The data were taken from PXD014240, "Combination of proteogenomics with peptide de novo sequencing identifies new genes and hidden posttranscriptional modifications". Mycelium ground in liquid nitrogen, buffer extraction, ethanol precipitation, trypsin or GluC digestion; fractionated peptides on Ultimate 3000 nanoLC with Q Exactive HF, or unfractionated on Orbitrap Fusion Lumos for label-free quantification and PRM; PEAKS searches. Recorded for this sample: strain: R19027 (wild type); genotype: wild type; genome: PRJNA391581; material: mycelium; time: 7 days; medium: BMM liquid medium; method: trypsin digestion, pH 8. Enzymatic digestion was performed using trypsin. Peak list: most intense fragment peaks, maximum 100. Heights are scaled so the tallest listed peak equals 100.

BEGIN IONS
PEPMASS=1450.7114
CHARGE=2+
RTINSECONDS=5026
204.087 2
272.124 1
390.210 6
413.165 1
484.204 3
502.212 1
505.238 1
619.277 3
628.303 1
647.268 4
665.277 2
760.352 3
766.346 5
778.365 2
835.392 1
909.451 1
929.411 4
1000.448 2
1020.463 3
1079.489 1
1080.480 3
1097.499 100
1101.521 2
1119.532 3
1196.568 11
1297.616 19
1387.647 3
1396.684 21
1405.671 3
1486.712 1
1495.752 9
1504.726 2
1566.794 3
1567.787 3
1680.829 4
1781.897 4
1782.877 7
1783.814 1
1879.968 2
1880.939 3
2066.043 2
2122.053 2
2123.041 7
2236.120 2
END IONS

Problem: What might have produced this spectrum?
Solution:
* ETAEAYLGGQVTNAVVTVPAYFNDSQR [0.99]

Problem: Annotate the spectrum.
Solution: y3 at 390.210, y4 at 505.238, y5 at 619.277, y6 at 766.346, y7 at 929.411, y8 at 1000.448, y9 at 1097.499, y10 at 1196.568, y11 at 1297.616, y12 at 1396.684, y13 at 1495.752, y14 at 1566.794, y15 at 1680.829, y16 at 1781.897, y17 at 1880.939, y19 at 2066.043, y20 at 2123.041, y21 at 2236.120, b5 at 502.212, b6 at 665.277, b7 at 778.365, b10 at 1020.463, b11 at 1119.532, b14 at 1405.671, b15 at 1504.726, y9-H2O at 1079.489, y9-NH3 at 1080.480, b4-H2O at 413.165, b5-H2O at 484.204, b6-H2O at 647.268, b7-H2O at 760.352, b11-H2O at 1101.521, b14-H2O at 1387.647, b15-H2O at 1486.712, int. AEA at 272.124, y14 M+1 at 1567.787

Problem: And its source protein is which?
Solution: Heat shock protein 70 (SMACR_08900, A0A8S8ZGZ7), residues 127 to 153.

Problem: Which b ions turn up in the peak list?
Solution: b5, b6, b7, b10, b11, b14 and b15.

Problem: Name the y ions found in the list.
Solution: y3, y4, y5, y6, y7, y8, y9, y10, y11, y12, y13, y14, y15, y16, y17, y19, y20 and y21.